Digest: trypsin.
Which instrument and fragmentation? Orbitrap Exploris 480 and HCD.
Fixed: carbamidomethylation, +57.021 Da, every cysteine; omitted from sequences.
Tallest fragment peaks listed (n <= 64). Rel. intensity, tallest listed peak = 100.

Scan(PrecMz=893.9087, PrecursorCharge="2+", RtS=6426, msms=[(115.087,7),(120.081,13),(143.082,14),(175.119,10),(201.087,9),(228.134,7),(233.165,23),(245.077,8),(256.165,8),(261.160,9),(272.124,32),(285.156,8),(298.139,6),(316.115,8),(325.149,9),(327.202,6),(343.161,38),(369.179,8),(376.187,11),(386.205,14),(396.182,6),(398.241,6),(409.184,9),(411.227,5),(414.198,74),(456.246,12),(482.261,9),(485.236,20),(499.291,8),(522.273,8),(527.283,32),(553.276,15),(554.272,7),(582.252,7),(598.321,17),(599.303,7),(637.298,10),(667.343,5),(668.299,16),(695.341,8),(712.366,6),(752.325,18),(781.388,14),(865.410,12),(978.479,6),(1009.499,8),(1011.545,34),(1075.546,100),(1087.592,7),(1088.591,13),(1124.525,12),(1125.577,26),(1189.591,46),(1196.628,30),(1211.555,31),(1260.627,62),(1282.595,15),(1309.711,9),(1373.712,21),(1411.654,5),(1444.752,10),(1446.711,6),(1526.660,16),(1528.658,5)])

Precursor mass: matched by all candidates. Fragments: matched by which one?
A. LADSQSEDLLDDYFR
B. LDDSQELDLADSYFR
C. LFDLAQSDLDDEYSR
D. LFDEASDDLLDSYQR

Selected: D, LFDEASDDLLDSYQR. Matching b and y ions: 1 for A, 1 for B, 5 for C and 12 for D.

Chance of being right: 0.99
Fragment assignments: 120.081 (imm(F)) | 175.119 (y1) | 233.165 (a2) | 261.160 (b2) | 376.187 (b3) | 553.276 (y4) | 668.299 (y5) | 781.388 (y6) | 1009.499 (y8) | 1124.525 (y9) | 1211.555 (y10) | 1282.595 (y11) | 1411.654 (y12) | 1526.660 (y13)
Likely also present: AAEAAIANPLLDDISM[Oxidation]R, charge 2, m/z 893.96; its peaks: 143.082 (b2) | 272.124 (b3) | 343.161 (b4) | 409.184 (y3) | 414.198 (b5) | 522.273 (y4) | 527.283 (b6) | 598.321 (b7) | 637.298 (y5) | 712.366 (b8) | 752.325 (y6) | 865.410 (y7) | 1075.546 (y9) | 1189.591 (y10) | 1260.627 (y11) | 1373.712 (y12) | 1444.752 (y13)